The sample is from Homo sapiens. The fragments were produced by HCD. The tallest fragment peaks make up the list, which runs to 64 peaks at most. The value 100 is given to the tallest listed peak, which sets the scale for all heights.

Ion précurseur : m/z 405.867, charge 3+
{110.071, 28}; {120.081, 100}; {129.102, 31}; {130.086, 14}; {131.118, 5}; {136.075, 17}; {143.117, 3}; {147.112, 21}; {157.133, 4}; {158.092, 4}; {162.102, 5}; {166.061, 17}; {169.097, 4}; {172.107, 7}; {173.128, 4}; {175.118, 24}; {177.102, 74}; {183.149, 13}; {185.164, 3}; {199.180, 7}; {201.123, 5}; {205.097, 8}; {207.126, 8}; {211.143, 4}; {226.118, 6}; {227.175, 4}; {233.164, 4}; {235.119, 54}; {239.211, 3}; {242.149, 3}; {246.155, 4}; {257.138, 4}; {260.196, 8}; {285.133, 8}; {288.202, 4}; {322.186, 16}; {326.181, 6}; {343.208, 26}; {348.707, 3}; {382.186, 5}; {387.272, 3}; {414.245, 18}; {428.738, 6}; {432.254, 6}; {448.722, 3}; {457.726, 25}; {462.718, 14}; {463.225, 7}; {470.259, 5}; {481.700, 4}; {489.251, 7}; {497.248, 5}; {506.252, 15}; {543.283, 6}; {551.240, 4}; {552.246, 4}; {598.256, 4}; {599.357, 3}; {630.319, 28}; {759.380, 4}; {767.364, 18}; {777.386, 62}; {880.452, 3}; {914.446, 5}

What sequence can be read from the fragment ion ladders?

The 3+ precursor at m/z 405.867 corresponds to a neutral mass of 1214.579 Da.

y ions, from the C-terminus, starting at water plus a proton (19.018):
y1 175.118: +156.100 = R
y2 246.155: +71.037 = A
y3 343.208: +97.053 = P
y4 414.245: +71.037 = A
y5 543.283: +129.038 = E
y6 630.319: +87.036 = S
y7 777.386: +147.067 = F
y8 914.446: +137.060 = H
The whole peptide (MH+) lies 301.14 above the last y ion, matching a gap, not read here

Reading, N- to C-terminus: <gap 301.14>HFSEAPAR (unresolved stretches are given as masses).

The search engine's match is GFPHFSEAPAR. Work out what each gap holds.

301.14 Da is GFP, whose residues add up to 301.143.
Whole peptide: calculated 1214.583 Da, measured 1214.579.

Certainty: 0.99
Assignments: immonium H = 110.071, immonium F = 120.081, y1-17 = 158.092, internal-AP = 169.097, y3^2 = 172.107, y1 = 175.118, a2 = 177.102, b2 = 205.097, internal-PH = 235.119, y2 = 246.155, internal-HF-28 = 257.138, internal-HF = 285.133, y3-17 = 326.181, y3 = 343.208, internal-FPH = 382.186, y4 = 414.245, y8-18^2 = 448.722, y8^2 = 457.726, y9-18^2 = 497.248, y9^2 = 506.252, y5 = 543.283, internal-PHFSE = 598.256, y6 = 630.319, y7-18 = 759.380, y7 = 777.386, y8 = 914.446